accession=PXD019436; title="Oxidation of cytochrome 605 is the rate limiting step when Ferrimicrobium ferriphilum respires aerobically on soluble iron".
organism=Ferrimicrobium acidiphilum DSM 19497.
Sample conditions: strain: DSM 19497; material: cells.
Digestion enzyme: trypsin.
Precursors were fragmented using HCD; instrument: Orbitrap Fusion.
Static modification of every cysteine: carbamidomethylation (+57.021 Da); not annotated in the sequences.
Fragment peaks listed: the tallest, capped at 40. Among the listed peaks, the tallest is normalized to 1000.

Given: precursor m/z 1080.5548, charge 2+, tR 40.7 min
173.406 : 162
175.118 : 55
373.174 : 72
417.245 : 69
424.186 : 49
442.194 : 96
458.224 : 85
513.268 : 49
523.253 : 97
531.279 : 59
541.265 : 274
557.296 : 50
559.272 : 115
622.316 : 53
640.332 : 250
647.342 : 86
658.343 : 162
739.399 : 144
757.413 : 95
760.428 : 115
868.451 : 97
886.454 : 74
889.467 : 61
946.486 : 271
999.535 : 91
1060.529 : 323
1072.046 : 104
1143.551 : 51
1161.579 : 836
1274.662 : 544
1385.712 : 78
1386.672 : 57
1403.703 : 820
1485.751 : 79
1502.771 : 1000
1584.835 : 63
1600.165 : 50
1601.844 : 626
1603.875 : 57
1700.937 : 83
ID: TVGDSVVVEITNGELTEEIR - 99%
Modified residues: none
Calculated mass: 2159.0958 Da
Matched intensity: 91%
From protein: Dihydrolipoyl dehydrogenase (pdhD1, A0A0D8FUU0)
Organism: Ferrimicrobium acidiphilum
Matched peaks:
175.118 → y1
373.174 → b4
417.245 → y3
442.194 → b5-H2O
458.224 → int EITN
531.279 → a6
541.265 → b6-H2O
559.272 → b6
640.332 → b7-H2O
647.342 → y5
658.343 → b7
739.399 → b8-H2O
757.413 → b8
760.428 → y6
868.451 → b9-H2O
886.454 → b9
889.467 → y7
946.486 → y8
999.535 → b10
1060.529 → y9
1072.046 → precursor-NH3++
1161.579 → y10
1274.662 → y11
1385.712 → y12-H2O
1386.672 → y12-NH3
1403.703 → y12
1485.751 → y13-NH3
1502.771 → y13
1584.835 → y14-NH3
1601.844 → y14